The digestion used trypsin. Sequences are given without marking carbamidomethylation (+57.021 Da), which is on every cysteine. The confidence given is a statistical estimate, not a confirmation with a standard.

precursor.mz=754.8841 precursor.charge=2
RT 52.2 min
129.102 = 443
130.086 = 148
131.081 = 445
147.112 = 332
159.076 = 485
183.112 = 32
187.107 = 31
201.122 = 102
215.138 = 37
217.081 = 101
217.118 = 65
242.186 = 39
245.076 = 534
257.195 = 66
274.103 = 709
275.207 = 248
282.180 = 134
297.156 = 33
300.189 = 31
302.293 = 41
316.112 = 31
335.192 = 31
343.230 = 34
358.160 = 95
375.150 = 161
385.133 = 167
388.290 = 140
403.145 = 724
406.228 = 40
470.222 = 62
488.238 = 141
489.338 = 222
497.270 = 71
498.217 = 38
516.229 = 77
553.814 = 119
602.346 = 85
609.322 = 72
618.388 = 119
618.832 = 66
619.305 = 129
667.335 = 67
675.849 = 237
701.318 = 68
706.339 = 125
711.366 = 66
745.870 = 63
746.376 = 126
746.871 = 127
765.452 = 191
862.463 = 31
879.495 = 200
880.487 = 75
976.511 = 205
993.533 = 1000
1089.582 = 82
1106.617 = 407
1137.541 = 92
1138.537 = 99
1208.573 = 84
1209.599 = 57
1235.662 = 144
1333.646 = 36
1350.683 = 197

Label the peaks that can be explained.
- y1 +K, 147.112
- y2 +K, 275.207
- y3 +L, 388.290
- y4 +T, 489.338
- y6 +FE, 765.452
- y7 +N, 879.495
- y8 +N, 993.533
- y8 2+, 497.270
- y9 +I, 1106.617
- y9 2+, 553.814
- y10 +E, 1235.662
- y11 +D, 1350.683
- y11 2+, 675.849
- y12 2+ +A, 711.366
- b2 +SA, 159.076
- b3 +D, 274.103
- b4 +E, 403.145
- b5 +I, 516.229
- y1-H2O, 129.102
- y1-NH3, 130.086
- y2-H2O, 257.195
- y7-NH3, 862.463
- y8-NH3, 976.511
- y9-NH3, 1089.582
- y10-H2O 2+, 609.322
- y11-NH3 2+, 667.335
- b4-H2O, 385.133
- b5-H2O, 498.217
- a2, 131.081
- a4, 375.150
- precursor-H2O 2+, 745.870
- int(TL), 215.138
- int(DE-CO), 217.081
- int(LK), 242.186
- int(DE), 245.076
- int(ADE), 316.112
- int(DEI), 358.160

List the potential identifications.
SADEINNFETLKK - very high

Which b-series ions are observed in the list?
b2, b3, b4 and b5.

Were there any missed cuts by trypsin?
After K12; 1 in total.

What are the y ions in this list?
y1, y2, y3, y4, y6, y7, y8, y9, y10, y11 and y12.